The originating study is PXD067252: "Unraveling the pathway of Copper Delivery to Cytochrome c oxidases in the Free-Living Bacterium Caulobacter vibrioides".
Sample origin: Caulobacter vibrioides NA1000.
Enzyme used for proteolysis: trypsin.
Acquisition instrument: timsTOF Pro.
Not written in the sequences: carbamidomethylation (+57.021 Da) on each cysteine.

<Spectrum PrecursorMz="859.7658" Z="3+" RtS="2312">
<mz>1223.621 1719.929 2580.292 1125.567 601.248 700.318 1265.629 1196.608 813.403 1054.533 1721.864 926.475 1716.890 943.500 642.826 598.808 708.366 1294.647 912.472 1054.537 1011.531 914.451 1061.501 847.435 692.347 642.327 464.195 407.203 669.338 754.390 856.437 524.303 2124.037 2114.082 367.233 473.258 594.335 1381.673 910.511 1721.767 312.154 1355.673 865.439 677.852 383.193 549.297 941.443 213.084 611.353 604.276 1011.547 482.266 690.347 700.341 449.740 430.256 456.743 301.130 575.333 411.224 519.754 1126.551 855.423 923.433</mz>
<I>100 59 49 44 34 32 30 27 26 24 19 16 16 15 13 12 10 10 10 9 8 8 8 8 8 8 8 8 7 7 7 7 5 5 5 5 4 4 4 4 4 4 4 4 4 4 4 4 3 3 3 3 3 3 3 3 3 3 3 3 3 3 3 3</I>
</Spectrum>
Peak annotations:
- y3, 464.20
- y4, 601.25
- y4^2, 301.13
- y5, 700.32
- y6, 813.40
- y6^2, 407.20
- y7, 912.47
- y7^2, 456.74
- y8, 1011.55
- y9, 1126.55
- y10, 1223.62
- y11, 1294.65
- y12, 1381.67
- y19^2, 1061.50
- b7, 708.37
- b8, 855.42
- b9, 926.48
- b10, 1054.53
- b11, 1125.57
- b12, 1196.61
- b12^2, 598.81
- b13^2, 642.33
- b14^2, 677.85
- b21, 2114.08
- b4-H2O, 367.23
- b6-H2O, 575.33
- b7-H2O, 690.35
- b13-H2O, 1265.63
- b14-NH3^2, 669.34
- int. PDV, 312.15
- int. APDV, 383.19
- int. PDVV, 411.22
Candidate sequences:
1. IGLTAHDFAQAASAPDVVLVHCER, high
Mods: only the fixed ones; Elemental formula: C112H177N33O35S; Mass error: -1.9 ppm; Share of listed intensity explained: 61%; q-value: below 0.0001; Taxon: Caulobacter vibrioides; Observed mass: 2576.276 Da